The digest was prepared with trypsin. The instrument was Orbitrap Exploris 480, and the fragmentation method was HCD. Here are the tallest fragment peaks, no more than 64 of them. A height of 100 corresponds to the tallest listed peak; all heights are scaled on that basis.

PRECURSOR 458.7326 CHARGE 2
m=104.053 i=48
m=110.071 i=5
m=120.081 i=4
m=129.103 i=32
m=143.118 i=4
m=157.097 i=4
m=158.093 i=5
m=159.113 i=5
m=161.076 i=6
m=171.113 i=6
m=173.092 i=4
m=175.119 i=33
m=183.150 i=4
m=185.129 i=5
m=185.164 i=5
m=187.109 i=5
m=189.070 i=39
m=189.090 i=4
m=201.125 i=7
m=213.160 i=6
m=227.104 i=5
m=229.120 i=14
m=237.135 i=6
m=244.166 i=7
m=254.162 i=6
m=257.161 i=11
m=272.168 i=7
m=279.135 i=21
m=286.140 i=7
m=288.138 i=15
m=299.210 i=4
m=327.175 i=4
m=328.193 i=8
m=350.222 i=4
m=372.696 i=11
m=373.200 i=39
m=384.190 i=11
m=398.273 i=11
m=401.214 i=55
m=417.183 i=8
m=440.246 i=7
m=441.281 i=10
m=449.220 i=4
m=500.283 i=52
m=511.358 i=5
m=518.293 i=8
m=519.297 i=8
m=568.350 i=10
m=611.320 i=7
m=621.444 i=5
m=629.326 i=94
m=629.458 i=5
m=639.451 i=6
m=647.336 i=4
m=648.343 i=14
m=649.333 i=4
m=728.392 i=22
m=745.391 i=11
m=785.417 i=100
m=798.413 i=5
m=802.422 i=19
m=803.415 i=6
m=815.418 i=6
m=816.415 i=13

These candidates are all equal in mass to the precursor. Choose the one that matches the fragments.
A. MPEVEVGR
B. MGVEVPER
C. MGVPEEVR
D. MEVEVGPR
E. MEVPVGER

Which one? B, MGVEVPER. The matched b and y ions number 2 for A, 9 for B, 6 for C, 3 for D and 2 for E.

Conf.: 99%
Peak labels: {"y1": 175.119, "y3": 401.214, "y4": 500.283, "y5": 629.326, "y6": 728.392, "y7": 785.417, "b2": 189.070, "b3": 288.138, "b4": 417.183, "y1-NH3": 158.093, "y3-NH3": 384.190, "y5-H2O": 611.320, "a2": 161.076, "int GV-CO": 129.103, "int GV": 157.097, "int VE-CO": 201.125, "int PE": 227.104, "int VE": 229.120, "int GVE": 286.140, "imm(M)": 104.053}